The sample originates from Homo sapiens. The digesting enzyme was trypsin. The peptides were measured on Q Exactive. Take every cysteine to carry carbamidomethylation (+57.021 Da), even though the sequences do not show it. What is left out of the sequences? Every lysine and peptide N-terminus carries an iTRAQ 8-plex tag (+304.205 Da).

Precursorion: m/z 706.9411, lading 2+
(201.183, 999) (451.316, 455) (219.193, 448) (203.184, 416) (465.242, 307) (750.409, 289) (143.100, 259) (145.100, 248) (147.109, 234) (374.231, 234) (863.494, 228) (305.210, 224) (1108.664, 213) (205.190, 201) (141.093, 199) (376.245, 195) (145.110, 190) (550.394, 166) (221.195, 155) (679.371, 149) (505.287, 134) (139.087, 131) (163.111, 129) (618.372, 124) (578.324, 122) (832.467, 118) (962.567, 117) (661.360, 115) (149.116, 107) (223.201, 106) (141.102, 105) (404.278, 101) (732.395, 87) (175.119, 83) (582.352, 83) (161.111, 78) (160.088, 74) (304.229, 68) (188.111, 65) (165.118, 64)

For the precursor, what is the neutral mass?
That works out to 1411.868 Da: (m/z − 1.00728) × 2.

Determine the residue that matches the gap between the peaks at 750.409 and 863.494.
The spacing of 113.085 matches leucine or isoleucine (L/I), whose residue mass is 113.084.

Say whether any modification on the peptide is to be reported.
Nope.

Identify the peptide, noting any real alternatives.
CLTAIVK, confident, 99%

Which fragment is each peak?
451.316 → y1
465.242 → b1
578.324 → b2
679.371 → b3
750.409 → b4
863.494 → b5
962.567 → b6
661.360 → b3-H2O
732.395 → b4-H2O
305.210 → intact tag

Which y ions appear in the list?
y1.

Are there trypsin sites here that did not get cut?
Zero missed sites.

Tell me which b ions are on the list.
b1, b2, b3, b4, b5 and b6.